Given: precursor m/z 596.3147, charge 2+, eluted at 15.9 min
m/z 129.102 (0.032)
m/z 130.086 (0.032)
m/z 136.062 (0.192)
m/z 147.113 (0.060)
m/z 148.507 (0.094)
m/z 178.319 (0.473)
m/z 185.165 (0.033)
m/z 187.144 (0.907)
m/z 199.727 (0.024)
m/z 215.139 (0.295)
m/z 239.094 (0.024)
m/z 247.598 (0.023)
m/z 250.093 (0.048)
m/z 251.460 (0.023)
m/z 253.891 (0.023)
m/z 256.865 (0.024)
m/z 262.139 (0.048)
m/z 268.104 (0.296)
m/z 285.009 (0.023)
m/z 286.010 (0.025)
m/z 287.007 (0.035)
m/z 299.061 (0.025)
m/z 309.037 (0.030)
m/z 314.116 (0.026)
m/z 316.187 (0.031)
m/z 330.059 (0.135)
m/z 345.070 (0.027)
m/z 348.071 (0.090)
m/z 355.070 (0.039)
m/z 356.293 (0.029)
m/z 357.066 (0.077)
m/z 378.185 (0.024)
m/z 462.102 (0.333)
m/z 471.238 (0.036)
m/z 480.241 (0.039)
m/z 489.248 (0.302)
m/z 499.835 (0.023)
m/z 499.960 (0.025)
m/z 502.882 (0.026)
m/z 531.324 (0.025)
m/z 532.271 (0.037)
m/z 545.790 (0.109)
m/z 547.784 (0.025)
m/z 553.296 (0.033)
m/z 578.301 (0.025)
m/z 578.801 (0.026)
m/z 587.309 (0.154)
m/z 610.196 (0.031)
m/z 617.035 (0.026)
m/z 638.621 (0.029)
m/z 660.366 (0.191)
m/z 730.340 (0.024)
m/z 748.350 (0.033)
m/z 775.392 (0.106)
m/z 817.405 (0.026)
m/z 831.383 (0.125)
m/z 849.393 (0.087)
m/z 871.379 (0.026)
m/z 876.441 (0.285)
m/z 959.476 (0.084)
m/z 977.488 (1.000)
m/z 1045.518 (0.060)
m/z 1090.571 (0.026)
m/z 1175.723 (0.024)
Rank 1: TLTTDERLDK
Probability correct: 99%
Competing matches: none
Mass error: +0.5 ppm; Share of listed intensity explained: 57%; Bonds covered: 9 of 9; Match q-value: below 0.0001; Order not shown by the fragments: none
Matched peaks: y1-18 = 129.102; y1-17 = 130.086; y1 = 147.113; a2 = 187.144; b2 = 215.139; y2 = 262.139; b3 = 316.187; y8-18^2+ = 480.241; y8^2+ = 489.248; y4 = 531.324; y9^2+ = 545.790; precursor-18^2+ = 587.309; y5 = 660.366; y6 = 775.392; b7 = 817.405; y7 = 876.441; y8-18 = 959.476; y8 = 977.488; b9 = 1045.518; y9 = 1090.571

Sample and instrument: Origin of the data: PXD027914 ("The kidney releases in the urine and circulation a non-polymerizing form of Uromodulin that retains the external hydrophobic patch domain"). Sample conditions: organism: Homo sapiens; method: Orbitrap Fusion Lumos, trypsin digest, EThcD. Enzyme used for proteolysis: trypsin. Fragmentation | HCD.